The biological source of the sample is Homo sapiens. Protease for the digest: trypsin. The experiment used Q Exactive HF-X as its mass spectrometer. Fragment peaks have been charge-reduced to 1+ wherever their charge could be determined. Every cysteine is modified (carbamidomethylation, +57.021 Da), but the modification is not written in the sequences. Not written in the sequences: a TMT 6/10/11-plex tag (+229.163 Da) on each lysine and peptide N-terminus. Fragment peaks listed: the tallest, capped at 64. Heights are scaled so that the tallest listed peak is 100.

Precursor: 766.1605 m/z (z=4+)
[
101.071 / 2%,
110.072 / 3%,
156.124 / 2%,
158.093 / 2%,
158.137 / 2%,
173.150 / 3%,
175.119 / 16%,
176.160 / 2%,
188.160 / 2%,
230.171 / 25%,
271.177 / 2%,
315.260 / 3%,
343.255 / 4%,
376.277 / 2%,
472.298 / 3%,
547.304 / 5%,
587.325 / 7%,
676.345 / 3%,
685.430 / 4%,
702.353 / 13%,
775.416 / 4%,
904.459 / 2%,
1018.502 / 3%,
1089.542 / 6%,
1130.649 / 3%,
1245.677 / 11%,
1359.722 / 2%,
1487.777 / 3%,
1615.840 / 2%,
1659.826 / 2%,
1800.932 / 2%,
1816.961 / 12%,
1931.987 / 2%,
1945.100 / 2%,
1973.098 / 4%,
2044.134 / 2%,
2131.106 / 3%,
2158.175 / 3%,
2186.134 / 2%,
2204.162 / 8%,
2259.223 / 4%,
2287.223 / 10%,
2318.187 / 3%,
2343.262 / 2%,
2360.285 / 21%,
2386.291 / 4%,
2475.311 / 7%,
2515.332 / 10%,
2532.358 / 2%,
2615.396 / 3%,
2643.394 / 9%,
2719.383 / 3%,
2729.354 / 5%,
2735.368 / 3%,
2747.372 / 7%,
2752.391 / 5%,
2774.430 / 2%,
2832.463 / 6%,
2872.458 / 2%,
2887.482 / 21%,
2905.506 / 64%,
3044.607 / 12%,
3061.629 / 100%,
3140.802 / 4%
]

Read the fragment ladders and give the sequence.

Since the precursor at m/z 766.1605 has charge 4+, its neutral mass is 3060.613 Da.

y series, C-terminal end first, starting from the mass of water plus a proton (19.018):
y1 175.119: +156.101 = R
y 547.304: +372.185 = a gap that this step does not resolve
y 676.345: +129.041 = E
y 775.416: +99.071 = V
y 904.459: +129.043 = E
y 1018.502: +114.043 = N
y 1089.542: +71.040 = A
y 1816.961: +727.419 = a gap that this step does not resolve
y 1931.987: +115.026 = D
y 2360.285: +428.298 = a gap consistent with A + K(+229.16)
y 2475.311: +115.026 = D
y 2719.383: +244.072 = a gap consistent with D + E, or M(+15.99) + P
Spacing between the final y ion and MH+: 342.24 = L/I with the terminal +229.16

Here is the b series, read from the N-terminus and starting from a proton (1.007):
b1 343.255: +342.248 = L/I with the terminal +229.16
b2 472.298: +129.043 = E
b3 587.325: +115.027 = D
b4 702.353: +115.028 = D
b6 1130.649: +428.296 = a gap consistent with A + K(+229.16)
b7 1245.677: +115.028 = D
b8 1359.722: +114.045 = N
b9 1487.777: +128.055 = Q
b10 1615.840: +128.063 = Q
b11 1973.098: +357.258 = K(+229.16)
b12 2044.134: +71.036 = A
b13 2158.175: +114.041 = N
b14 2287.223: +129.048 = E
b15 2386.291: +99.068 = V
b16 2515.332: +129.041 = E
b17 2643.394: +128.062 = Q
b18 2774.430: +131.036 = M
(MH+ - H2O) less the final b ion: 269.18 = a gap consistent with L/I + R

Between the cleavages of b 2774.430 and y 175.119, by the precursor mass: 113.08 = L/I

So far the sequence reads LEDD[428.296]DNQQKANEVEQMLR, with masses in place of the unread parts. Mass does not tell L from I, so L stands for either.

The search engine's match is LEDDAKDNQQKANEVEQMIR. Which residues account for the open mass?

AK[TMT6plex] weighs 428.295, for the gap of 428.296.
The peptide's calculated mass is 3060.612 Da.

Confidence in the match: 99%
Assignments:
- 101.07: Q immonium
- 158.09: y1-17
- 175.12: y1
- 230.17: tag ion
- 271.18: y2-17
- 315.26: a1
- 343.26: b1
- 472.30: b2
- 547.30: y4
- 587.33: b3
- 676.35: y5
- 702.35: b4
- 775.42: y6
- 904.46: y7
- 1018.50: y8
- 1089.54: y9
- 1130.65: b6
- 1245.68: b7
- 1359.72: b8
- 1487.78: b9
- 1615.84: b10
- 1816.96: y13
- 1931.99: y14
- 1945.10: a11
- 1973.10: b11
- 2044.13: b12
- 2158.18: b13
- 2259.22: a14
- 2287.22: b14
- 2343.26: y16-17
- 2360.29: y16
- 2386.29: b15
- 2475.31: y17
- 2515.33: b16
- 2615.40: a17
- 2643.39: b17
- 2719.38: y19
- 2774.43: b18
- 3061.63: precursor